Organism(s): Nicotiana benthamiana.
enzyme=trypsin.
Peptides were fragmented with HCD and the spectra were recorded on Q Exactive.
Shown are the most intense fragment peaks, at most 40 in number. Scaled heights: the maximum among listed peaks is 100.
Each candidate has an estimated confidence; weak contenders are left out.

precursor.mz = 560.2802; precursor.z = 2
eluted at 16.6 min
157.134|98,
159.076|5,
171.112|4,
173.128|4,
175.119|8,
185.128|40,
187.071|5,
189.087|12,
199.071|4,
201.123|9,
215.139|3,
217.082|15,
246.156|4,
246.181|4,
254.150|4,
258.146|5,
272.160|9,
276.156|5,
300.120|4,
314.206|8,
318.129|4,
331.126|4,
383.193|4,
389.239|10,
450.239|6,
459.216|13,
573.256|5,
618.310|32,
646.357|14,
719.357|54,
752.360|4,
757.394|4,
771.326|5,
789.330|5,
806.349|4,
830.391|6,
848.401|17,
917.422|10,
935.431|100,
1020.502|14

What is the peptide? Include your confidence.
1. ALSETGGDLEK | 99%

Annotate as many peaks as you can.
- 935.43: y9
- 157.13: a2
- 719.36: y7
- 185.13: b2
- 618.31: y6
- 848.40: y8
- 217.08: SE internal
- 459.22: y9-H2O^2
- 189.09: SE-CO internal
- 917.42: y9-H2O
- 389.24: y3
- 201.12: LS internal
- 272.16: b3
- 830.39: y8-H2O
- 159.08: TG internal
- 258.15: y2-H2O
- 276.16: y2
- 254.15: b3-H2O
- 300.12: SET-H2O internal
- 173.13: LS-CO internal
- 318.13: SET internal
- 383.19: b4-H2O
- 199.07: SE-H2O internal
- 331.13: TGGD internal

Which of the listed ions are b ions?
b2 and b3.